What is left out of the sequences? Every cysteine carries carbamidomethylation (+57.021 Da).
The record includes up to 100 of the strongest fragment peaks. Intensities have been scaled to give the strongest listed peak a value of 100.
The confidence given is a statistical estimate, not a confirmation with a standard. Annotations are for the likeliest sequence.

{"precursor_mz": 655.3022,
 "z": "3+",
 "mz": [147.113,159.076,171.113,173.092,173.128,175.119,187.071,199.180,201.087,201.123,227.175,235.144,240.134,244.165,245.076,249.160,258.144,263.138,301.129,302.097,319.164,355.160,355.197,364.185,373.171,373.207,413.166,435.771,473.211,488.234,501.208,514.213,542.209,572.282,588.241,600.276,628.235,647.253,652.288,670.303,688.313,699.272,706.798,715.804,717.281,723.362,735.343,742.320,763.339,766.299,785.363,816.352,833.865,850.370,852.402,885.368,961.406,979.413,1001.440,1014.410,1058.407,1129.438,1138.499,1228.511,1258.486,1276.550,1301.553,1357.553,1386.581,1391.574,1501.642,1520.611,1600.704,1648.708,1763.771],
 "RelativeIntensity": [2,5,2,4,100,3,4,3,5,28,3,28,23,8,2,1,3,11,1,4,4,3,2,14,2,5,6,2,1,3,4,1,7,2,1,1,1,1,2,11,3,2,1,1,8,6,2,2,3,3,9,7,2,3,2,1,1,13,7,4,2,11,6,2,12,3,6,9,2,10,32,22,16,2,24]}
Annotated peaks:
| m/z | ion |
|---|---|
| 244.165 | y2 +KP |
| 373.207 | y3 +E |
| 488.234 | y4 +D |
| 688.313 | y6 +AE |
| 785.363 | y7 +P |
| 1001.440 | y9 +SE |
| 1138.499 | y10 +H |
| 1301.553 | y11 +Y |
| 715.804 | y12^2 +E |
| 1501.642 | y13 +A |
| 1600.704 | y14 +V |
| 1763.771 | y15 +Y |
| 201.123 | b2 +SL |
| 364.185 | b3 +Y |
| 355.197 | y3-H2O |
| 670.303 | y6-H2O |
| 706.798 | y12-H2O^2 |
| 742.320 | y13-H2O^2 |
| 173.128 | a2 |
| 171.113 | internal VA |
| 173.092 | internal AE-CO |
| 201.087 | internal AE |
| 235.144 | internal YV-CO |
| 240.134 | internal EK-H2O |
| 245.076 | internal ED |
| 258.144 | internal EK |
| 263.138 | internal YV |
| 301.129 | internal YH |
| 355.160 | internal DEK-H2O |
| 373.171 | internal DEK |
| 413.166 | internal PAED |
| 501.208 | internal AEYH |
| 542.209 | internal PAEDE |
Hits:
1) SLYVAEYHSEPAEDEKP | 0.99
Chemical formula: C87H126N20O32
Precursor error: +0.0 ppm
Explained intensity: 69%
Bond coverage: 12 of 16
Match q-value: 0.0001
Source protein: Probable ATP-dependent RNA helicase DDX6 (Ddx6, P54823)
Order not shown by the fragments: S1-L2, S9-E10, A12-E13, K16-P17

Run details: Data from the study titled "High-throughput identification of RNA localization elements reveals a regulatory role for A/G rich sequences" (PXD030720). The sample was prepared from Mus musculus. Proteins were digested with trypsin. Instrument of acquisition: Q Exactive HF. Where isotope peaks gave a fragment's charge, it was converted to its singly charged m/z.